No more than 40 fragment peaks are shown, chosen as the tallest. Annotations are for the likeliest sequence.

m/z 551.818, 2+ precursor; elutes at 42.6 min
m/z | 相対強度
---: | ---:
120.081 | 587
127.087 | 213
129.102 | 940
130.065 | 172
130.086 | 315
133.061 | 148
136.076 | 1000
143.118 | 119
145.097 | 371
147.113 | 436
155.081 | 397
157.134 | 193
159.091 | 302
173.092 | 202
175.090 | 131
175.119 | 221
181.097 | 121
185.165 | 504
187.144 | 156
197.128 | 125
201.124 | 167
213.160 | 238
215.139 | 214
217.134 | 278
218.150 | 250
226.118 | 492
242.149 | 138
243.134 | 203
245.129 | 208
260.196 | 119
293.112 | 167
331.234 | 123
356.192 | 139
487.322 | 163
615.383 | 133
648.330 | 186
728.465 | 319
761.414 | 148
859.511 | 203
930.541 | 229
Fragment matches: 129.102 [y1-H2O], 130.086 [y1-NH3], 145.097 [a2], 147.113 [y1], 155.081 [b2-H2O], 173.092 [b2], 226.118 [b3-H2O], 260.196 [y2], 356.192 [internal LQN], 487.322 [y4], 615.383 [y5], 728.465 [y6], 859.511 [y7], 930.541 [y8]
Candidates, best first:
1) ATAMLQNLLK: 99%
Modifications: none | Cleavages seen: 7 of 9 | Organism: Mus musculus | Neutral mass: 1101.621 Da | Peptide ends: one end was not made by the enzyme

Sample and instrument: Taxonomy: Mus musculus. Recorded for this sample: material: kidney mitochondrial membranes; genotype: wild type; health: healthy; time: age 4-5 weeks. Protein cleavage by trypsin. Instrument: Q Exactive HF, HCD.